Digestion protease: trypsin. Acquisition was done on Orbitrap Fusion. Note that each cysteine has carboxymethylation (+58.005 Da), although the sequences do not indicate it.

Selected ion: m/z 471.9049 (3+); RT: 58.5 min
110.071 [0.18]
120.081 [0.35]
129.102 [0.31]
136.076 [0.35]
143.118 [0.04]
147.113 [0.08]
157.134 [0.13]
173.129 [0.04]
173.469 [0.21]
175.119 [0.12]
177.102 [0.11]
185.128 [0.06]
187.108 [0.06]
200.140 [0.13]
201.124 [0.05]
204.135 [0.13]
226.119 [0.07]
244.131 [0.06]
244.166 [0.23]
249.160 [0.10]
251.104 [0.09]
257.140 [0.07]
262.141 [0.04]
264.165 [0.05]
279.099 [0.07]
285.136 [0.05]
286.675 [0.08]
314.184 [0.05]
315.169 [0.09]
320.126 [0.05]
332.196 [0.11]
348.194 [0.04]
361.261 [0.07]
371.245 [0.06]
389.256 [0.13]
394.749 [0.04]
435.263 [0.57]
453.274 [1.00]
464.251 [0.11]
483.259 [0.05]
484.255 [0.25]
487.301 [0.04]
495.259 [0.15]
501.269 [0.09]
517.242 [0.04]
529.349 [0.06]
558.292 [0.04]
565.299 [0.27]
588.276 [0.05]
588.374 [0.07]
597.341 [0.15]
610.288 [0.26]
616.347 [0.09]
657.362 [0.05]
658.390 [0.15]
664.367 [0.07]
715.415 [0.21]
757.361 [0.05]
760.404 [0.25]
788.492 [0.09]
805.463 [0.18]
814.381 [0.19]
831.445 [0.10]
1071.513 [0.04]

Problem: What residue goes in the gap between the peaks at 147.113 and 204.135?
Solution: Peak-to-peak difference 57.022; matches glycine (G), residue mass 57.021.

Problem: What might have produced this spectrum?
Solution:
1) VDKSAVGFDYQGK - 0.99

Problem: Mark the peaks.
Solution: {"147.11": "y1+", "204.14": "y2+", "332.20": "y3+", "495.26": "y4+", "610.29": "y5+", "757.36": "y6+", "814.38": "y7+", "1071.51": "y10+", "501.27": "b5+", "657.36": "b7+", "129.10": "y1-H2O+", "314.18": "y3-H2O+", "315.17": "y3-NH3+", "483.26": "b5-H2O+", "187.11": "a2+", "320.13": "internal GFD", "120.08": "F immonium", "136.08": "Y immonium"}

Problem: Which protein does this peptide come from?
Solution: Src substrate cortactin (CTTN, Q14247), residues 169 to 181.

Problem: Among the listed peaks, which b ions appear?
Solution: b5 and b7.

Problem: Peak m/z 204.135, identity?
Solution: Peak at m/z 204.135, assigned y2+: the last 2 residues (GK), charge 1+.